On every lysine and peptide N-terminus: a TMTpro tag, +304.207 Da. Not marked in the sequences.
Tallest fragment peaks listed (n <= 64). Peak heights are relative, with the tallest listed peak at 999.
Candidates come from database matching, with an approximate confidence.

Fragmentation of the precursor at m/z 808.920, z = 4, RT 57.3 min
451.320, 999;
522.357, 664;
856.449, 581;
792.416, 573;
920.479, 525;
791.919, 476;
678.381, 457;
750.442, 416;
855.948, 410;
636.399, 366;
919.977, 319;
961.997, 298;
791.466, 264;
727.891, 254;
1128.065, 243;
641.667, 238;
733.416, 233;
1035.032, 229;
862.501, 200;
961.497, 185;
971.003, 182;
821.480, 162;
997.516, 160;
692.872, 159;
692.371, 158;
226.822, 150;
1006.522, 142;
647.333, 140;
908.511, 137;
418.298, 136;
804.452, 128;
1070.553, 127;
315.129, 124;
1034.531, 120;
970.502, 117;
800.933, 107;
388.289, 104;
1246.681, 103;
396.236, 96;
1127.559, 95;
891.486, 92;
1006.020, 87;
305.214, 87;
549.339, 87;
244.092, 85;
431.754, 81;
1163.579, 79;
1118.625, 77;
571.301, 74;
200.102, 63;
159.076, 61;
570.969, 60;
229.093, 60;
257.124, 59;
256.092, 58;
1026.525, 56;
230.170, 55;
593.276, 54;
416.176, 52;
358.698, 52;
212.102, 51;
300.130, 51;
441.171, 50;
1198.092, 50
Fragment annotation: 451.320 -> y(1) +K, 522.357 -> y(2) +A, 636.399 -> y(3) +N, 750.442 -> y(4) +N, 821.480 -> y(5) +A, 908.511 -> y(6) +S, 647.333 -> y(11) 2+, 418.298 -> b(1) +L, 549.339 -> b(2) +M, 678.381 -> b(3) +E, 791.466 -> b(4) +I, 862.501 -> b(5) +A, 1118.625 -> b(7) +QQ, 1246.681 -> b(8) +Q, 692.371 -> b(9) 2+ +H, 727.891 -> b(10) 2+ +A, 791.919 -> b(11) 2+ +Q, 855.948 -> b(12) 2+ +Q, 919.977 -> b(13) 2+ +Q, 970.502 -> b(14) 2+ +T, 1006.020 -> b(15) 2+ +A, 1034.531 -> b(16) 2+ +G, 1127.559 -> b(18) 2+ +AD, 733.416 -> y(4)-NH3, 804.452 -> y(5)-NH3, 891.486 -> y(6)-NH3, 961.497 -> b(14)-H2O 2+, 961.997 -> b(14)-NH3 2+, 997.516 -> b(15)-NH3 2+, 1198.092 -> b(20)-NH3 2+, 159.076 -> int. AS, 200.102 -> int. AQ, 229.093 -> int. NN, 244.092 -> int. GAD, 257.124 -> int. QQ, 300.130 -> int. ANN, 315.129 -> int. AGAD, 305.214 -> tag ion, 692.872 -> b(9) 2+ isotope, 792.416 -> b(11) 2+ isotope, 856.449 -> b(12) 2+ isotope, 920.479 -> b(13) 2+ isotope, 971.003 -> b(14) 2+ isotope, 1006.522 -> b(15) 2+ isotope, 1035.032 -> b(16) 2+ isotope, 1128.065 -> b(18) 2+ isotope
Candidate peptides: {"LMEIAQQQHAQQQTAGADASANNAK": "99%"}
Monoisotopic mass: 3231.6552 Da
Matched intensity: 87%
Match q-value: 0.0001
Measured neutral mass: 3231.651 Da
Order not shown by the fragments: A17-D18

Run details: enzyme=trypsin. The instrument used was Orbitrap Fusion Lumos.